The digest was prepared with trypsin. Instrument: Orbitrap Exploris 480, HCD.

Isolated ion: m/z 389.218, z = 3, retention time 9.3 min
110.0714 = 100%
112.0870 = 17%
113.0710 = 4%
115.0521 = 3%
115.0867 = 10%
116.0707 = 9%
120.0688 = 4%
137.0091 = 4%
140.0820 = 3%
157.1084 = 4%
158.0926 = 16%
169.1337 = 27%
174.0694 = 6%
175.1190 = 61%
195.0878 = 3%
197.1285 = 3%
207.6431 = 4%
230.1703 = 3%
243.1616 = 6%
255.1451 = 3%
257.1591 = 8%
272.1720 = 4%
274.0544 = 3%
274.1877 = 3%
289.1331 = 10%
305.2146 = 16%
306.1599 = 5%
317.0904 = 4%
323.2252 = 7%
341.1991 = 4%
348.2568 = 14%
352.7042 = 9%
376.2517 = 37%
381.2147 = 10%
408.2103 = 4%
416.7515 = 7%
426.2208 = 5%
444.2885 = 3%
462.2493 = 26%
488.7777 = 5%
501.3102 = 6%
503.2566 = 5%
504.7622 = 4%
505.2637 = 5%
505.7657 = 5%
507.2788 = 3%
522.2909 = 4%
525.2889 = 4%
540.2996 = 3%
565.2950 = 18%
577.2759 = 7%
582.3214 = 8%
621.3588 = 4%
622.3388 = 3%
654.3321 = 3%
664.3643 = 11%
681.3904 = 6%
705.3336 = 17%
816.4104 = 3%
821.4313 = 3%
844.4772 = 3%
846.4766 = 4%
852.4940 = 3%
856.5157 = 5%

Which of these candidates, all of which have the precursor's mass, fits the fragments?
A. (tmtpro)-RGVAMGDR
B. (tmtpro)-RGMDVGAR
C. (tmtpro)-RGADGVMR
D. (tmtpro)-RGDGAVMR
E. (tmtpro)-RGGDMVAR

C

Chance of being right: 99%
Ions assigned:
y1+: 175.1190
y4+: 462.2493
imm R-NH3: 112.0870
y7+: 705.3336
whole tag: 305.2146
y1-NH3+: 158.0926
y2-NH3+: 289.1331
b5++: 381.2147
b4++: 352.7042
y5+: 577.2759
b2-NH3+: 501.3102
y2+: 306.1599
y1-H2O+: 157.1084